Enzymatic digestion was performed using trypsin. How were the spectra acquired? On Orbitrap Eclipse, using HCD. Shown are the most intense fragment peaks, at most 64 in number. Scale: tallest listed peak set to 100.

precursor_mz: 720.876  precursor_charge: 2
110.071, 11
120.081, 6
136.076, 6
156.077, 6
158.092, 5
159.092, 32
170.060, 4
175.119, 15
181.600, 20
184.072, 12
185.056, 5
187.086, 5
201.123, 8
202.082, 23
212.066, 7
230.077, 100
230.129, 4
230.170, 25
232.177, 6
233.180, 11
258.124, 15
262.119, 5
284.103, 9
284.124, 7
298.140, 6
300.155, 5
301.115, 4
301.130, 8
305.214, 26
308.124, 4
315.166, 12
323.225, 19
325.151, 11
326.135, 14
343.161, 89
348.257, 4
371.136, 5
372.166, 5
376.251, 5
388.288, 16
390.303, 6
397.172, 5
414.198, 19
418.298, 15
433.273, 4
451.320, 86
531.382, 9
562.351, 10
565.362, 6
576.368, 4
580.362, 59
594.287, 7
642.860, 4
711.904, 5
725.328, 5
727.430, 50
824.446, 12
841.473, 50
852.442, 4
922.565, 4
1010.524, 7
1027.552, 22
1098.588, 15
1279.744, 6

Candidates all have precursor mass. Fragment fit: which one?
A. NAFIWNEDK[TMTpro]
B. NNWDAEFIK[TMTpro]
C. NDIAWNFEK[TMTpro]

C, sequence NDIAWNFEK[TMTpro].

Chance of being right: 99%
Fragment assignments: Imm-F 120.081; Imm-W 159.092; a2+ 202.082; b2-H2O+ 212.066; b2+ 230.077; int(AW-CO) 230.129; int(AW) 258.124; int(NF) 262.119; int(DIA) 300.155; int(WN) 301.130; cleaved tag 305.214; a3+ 315.166; b3-H2O+ 325.151; b3-NH3+ 326.135; b3+ 343.161; int(AWN) 372.166; b4-NH3+ 397.172; b4+ 414.198; y1+ 451.320; y2-H2O+ 562.351; y2+ 580.362; y3+ 727.430; y4-NH3+ 824.446; y4+ 841.473; y5-NH3+ 1010.524; y5+ 1027.552; y6+ 1098.588